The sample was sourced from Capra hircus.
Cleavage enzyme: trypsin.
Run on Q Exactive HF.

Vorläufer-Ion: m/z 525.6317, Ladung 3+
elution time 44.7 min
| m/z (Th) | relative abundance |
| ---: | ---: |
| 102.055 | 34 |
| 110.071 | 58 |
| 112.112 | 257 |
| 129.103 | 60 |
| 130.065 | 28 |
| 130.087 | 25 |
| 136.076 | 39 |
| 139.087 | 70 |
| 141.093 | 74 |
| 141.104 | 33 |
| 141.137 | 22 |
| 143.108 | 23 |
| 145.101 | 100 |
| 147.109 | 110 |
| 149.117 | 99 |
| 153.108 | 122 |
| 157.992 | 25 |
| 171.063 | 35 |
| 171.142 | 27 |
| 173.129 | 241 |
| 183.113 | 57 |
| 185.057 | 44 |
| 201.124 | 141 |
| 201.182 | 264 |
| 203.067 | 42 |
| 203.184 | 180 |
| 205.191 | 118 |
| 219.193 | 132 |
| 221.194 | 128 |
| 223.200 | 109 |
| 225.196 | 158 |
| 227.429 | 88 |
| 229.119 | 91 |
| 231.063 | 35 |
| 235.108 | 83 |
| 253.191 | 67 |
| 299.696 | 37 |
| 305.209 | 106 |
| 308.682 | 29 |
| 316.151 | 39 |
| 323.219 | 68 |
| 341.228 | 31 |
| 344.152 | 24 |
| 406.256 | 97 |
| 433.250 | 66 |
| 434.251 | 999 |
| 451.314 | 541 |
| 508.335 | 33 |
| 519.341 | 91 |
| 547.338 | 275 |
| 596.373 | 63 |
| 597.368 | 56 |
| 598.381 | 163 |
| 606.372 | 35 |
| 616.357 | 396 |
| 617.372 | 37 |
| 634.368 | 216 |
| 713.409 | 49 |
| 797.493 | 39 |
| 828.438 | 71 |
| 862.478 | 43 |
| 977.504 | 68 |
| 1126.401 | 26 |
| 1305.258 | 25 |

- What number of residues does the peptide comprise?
  Number of residues: 8.

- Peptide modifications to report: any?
  Yep: an iTRAQ 8-plex tag on the N-terminus and an iTRAQ 8-plex tag on K8.

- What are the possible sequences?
    [iTRAQ8plex]-EISLDDFK[iTRAQ8plex] (prob. 99%)

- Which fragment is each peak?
  102.06 Imm-E, 173.13 IS-CO internal, 183.11 IS-H2O internal, 201.12 IS internal, 229.12 LD internal, 299.70 y2(2+), 305.21 tag ion, 316.15 SLD internal, 406.26 a1, 434.25 b1, 451.31 y1, 519.34 a2, 547.34 b2, 598.38 y2, 606.37 a3, 616.36 b3-H2O, 634.37 b3, 713.41 y3, 828.44 y4, 862.48 b5, 977.50 b6